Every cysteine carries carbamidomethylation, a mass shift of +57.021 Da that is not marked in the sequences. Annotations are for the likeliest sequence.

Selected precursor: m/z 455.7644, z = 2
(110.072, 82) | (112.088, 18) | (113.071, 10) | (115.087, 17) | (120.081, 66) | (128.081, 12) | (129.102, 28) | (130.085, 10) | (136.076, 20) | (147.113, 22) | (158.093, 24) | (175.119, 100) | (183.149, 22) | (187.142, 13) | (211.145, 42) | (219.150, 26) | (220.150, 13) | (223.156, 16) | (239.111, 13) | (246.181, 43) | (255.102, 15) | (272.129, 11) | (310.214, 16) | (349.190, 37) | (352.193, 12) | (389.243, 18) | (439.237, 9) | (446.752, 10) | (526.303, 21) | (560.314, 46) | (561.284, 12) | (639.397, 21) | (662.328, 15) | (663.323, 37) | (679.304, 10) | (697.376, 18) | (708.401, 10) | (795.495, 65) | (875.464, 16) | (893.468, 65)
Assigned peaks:
mz,ion
110.072,imm H
112.088,imm R-NH3
158.093,y1-NH3
175.119,y1
389.243,y3
446.752,p-H2O²⁺
526.303,y4
639.397,y5
795.495,y6
Matches: {"DRLHTIR": 0.98}
Modified residues: none | Chemical formula: C38H67N15O11 | Theoretical neutral mass: 909.5144 Da | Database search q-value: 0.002 | Protein match: Amyloid beta precursor like protein 2 (Aplp2, P15943) | Residues: 505-511 | Observed mass: 909.514 Da

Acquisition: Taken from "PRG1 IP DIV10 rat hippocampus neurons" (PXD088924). The specimen is from Rattus norvegicus. Endogenous PRG1 (PLPPR4) was immunoprecipitated from primary rat hippocampal neurons at 10 days in vitro to find co-purifying proteins. Four acquisitions compare anti-PRG1 with mouse IgG isotype control immunoprecipitations, each with and without added CaCl2. Enzyme: trypsin. Source instrument: Q Exactive HF-X. These are deconvoluted peaks, so an ion of higher charge, the precursor included, can appear at its 1+ m/z.